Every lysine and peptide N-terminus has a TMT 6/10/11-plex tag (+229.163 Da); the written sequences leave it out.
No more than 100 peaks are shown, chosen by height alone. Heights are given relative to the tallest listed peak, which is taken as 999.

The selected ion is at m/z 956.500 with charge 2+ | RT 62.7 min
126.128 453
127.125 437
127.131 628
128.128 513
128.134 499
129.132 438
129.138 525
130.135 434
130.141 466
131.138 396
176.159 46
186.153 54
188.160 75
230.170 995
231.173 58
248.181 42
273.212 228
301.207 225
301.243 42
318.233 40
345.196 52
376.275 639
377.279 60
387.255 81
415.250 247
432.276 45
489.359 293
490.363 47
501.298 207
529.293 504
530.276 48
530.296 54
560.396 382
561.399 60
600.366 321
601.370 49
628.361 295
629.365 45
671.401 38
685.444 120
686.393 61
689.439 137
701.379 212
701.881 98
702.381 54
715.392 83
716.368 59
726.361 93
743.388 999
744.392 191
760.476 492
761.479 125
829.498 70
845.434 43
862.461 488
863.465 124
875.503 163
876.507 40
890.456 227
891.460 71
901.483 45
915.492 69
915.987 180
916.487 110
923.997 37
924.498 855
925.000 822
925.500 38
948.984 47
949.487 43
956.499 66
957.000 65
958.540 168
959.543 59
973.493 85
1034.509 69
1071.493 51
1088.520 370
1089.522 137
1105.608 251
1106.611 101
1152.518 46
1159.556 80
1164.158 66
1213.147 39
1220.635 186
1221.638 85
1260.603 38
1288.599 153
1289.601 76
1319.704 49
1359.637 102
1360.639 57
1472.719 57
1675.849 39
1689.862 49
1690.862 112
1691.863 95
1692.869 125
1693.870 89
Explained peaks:
- 376.28: y(1)+ +K
- 489.36: y(2)+ +L
- 560.40: y(3)+ +A
- 689.44: y(4)+ +E
- 760.48: y(5)+ +A
- 875.50: y(6)+ +D
- 301.21: b(1)+ +A
- 415.25: b(2)+ +N
- 529.29: b(3)+ +N
- 628.36: b(4)+ +V
- 743.39: b(5)+ +D
- 890.46: b(6)+ +F
- 1152.52: b(8)+ +M(ox)D
- 958.54: y(7)-CH4SO+
- 1105.61: y(8)-CH4SO+
- 1220.64: y(9)-CH4SO+
- 1319.70: y(10)-CH4SO+
- 726.36: b(5)-NH3+
- 973.49: b(7)-CH4SO+
- 1088.52: b(8)-CH4SO+
- 1159.56: b(9)-CH4SO+
- 1288.60: b(10)-CH4SO+
- 1359.64: b(11)-CH4SO+
- 1472.72: b(12)-CH4SO+
- 273.21: a(1)+
- 387.26: a(2)+
- 501.30: a(3)+
- 600.37: a(4)+
- 715.39: a(5)+
- 862.46: a(6)+
- 924.50: prec-CH4SO++
- 956.50: prec++
- 230.17: whole tag
- 126.13: tag reporter
- 127.13: tag reporter
- 127.13: tag reporter
- 128.13: tag reporter
- 128.13: tag reporter
- 129.13: tag reporter
- 129.14: tag reporter
- 130.14: tag reporter
- 130.14: tag reporter
- 131.14: tag reporter
- 231.17: whole tag isotope
- 377.28: y(1)+ isotope
- 490.36: y(2)+ isotope
- 530.30: b(3)+ isotope
- 561.40: y(3)+ isotope
- 601.37: a(4)+ isotope
- 629.37: b(4)+ isotope
- 744.39: b(5)+ isotope
- 761.48: y(5)+ isotope
- 863.47: a(6)+ isotope
- 876.51: y(6)+ isotope
- 891.46: b(6)+ isotope
- 925.00: prec-CH4SO++ isotope
- 925.50: prec-CH4SO++ 2nd isotope
- 957.00: prec++ isotope
- 959.54: y(7)-CH4SO+ isotope
- 1089.52: b(8)-CH4SO+ isotope
- 1106.61: y(8)-CH4SO+ isotope
- 1221.64: y(9)-CH4SO+ isotope
- 1289.60: b(10)-CH4SO+ isotope
- 1360.64: b(11)-CH4SO+ isotope
Peptide: ANNVDFM(ox)DAEALK
How sure: almost certain
Calculated mass: 1910.9814 Da
Explained intensity: 87%
Source protein: Large ribosomal subunit protein uL1 (RpL10Ab, Q9VTP4)
Position in protein: 79-91
Organism: Drosophila melanogaster
Order taken from the database: none

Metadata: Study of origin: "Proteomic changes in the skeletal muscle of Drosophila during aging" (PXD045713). The sample was prepared from Drosophila melanogaster. Experimental condition: run type: fraction series; strain: w1118; material: thorax (skeletal muscle), male; mixed conditions: age 1 week and 8 weeks; fraction: 11. Digestion was done with trypsin. The fragmentation method was HCD, and the measurements were made on Orbitrap Fusion.